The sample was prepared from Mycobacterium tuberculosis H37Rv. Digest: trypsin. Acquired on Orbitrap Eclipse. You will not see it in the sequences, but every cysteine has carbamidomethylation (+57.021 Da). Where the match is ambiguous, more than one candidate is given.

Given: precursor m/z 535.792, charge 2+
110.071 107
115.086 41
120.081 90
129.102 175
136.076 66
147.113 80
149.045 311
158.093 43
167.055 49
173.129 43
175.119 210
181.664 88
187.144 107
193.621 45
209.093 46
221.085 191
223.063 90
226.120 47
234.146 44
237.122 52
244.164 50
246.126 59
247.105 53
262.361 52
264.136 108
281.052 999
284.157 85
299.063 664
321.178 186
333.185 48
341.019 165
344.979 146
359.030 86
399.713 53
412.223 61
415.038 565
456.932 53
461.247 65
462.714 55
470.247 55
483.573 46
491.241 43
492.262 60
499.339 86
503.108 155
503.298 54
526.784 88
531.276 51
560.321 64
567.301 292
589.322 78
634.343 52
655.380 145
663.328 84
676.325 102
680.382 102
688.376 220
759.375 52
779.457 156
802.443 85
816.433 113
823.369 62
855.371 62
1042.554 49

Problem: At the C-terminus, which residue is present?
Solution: It is arginine (R).

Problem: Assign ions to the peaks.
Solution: 175.119 y1; 333.185 y3; 470.247 y4; 567.301 y5; 284.157 y5(2+); 680.382 y6; 779.457 y7; 158.093 y1-NH3; 264.136 a2; 526.784 precursor-H2O(2+); 110.071 immonium H; 136.076 immonium Y

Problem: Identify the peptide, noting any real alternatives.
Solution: QYVLPHSAR [99%]

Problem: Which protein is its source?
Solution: Uroporphyrinogen decarboxylase (hemE, P9WFE1), residues 221 to 229.

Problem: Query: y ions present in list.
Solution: y1, y3, y4, y5, y6 and y7.

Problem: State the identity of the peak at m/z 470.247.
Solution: That's y4 at m/z 470.247, in other words the last 4 residues (HSAR), charge 1+.